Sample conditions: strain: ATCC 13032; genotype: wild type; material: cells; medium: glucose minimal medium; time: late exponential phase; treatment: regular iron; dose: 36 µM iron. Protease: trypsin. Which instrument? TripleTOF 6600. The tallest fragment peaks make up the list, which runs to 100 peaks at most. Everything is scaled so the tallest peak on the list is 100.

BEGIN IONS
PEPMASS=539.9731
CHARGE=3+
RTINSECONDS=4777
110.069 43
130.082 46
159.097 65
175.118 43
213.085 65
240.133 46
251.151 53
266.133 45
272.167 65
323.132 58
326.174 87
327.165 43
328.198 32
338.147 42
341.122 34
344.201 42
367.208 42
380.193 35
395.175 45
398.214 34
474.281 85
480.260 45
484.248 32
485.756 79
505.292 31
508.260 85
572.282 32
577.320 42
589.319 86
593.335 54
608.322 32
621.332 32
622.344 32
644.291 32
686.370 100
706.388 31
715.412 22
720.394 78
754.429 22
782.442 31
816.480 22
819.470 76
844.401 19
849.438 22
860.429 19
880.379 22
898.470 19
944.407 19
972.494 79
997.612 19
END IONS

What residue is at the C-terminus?
Arginine (R)

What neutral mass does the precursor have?
Neutral mass: 1616.897 Da; formula: (m/z − 1.00728) × 3.

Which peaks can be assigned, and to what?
[(110.069, "imm H"), (175.118, "y1"), (338.147, "int(AEH)"), (380.193, "int(EHL)"), (474.281, "y3"), (508.260, "b5"), (572.282, "y4-17"), (589.319, "y4"), (593.335, "a6"), (621.332, "b6"), (686.370, "y5"), (715.412, "y12-18^2"), (720.394, "b7"), (819.470, "b8")]

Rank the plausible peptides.
LGAEHLVVIPDLWR
Match probability: 99%

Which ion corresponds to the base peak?
It is y5 at m/z 686.370: the last 5 residues (PDLWR), charge 1+.

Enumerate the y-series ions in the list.
y1, y3, y4 and y5.

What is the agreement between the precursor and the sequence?
Theory gives m/z 539.9752; the error is then -3.9 ppm.

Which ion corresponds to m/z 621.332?
The identity of the m/z 621.332 peak is b6: the first 6 residues (LGAEHL), charge 1+.